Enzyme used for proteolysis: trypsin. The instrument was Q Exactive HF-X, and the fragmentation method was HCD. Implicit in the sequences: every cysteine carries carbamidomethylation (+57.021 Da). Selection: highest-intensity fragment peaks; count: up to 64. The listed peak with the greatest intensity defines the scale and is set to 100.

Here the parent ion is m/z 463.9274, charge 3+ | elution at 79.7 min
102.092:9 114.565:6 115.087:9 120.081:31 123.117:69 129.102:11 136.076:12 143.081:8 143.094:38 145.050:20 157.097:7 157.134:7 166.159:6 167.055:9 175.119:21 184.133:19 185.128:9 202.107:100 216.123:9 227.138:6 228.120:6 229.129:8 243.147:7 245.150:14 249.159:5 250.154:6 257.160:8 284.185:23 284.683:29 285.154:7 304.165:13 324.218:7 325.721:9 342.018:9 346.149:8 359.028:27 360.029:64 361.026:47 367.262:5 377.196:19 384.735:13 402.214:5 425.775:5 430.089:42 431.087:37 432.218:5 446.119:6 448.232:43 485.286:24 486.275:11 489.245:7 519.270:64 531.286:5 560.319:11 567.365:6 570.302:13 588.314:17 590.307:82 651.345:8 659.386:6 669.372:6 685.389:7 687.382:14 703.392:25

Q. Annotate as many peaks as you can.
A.
ion	m/z
y1 +R	175.119
y3 +MA	377.196
y4 +A	448.232
y5 +A	519.270
y6 +A	590.307
y7 +I	703.392
b2 +VG	157.097
b3 +F	304.165
b7	588.314
b8 +V	687.382
y2-NH3	229.129
b7-H2O	570.302
b8-H2O	669.372
a2	129.102
a7	560.319
a8	659.386
internal VGAG	285.154
F immonium	120.081

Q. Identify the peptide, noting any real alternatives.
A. VGFVGAGVIAAAMAR
Confidence in the match: very strong, 99%

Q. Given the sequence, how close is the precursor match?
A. The calculated m/z is 463.9272, so the error is +0.4 ppm.

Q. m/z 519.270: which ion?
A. The peak at m/z 519.270 is assigned to y5, which represents the last 5 residues (AAMAR), charge 1+.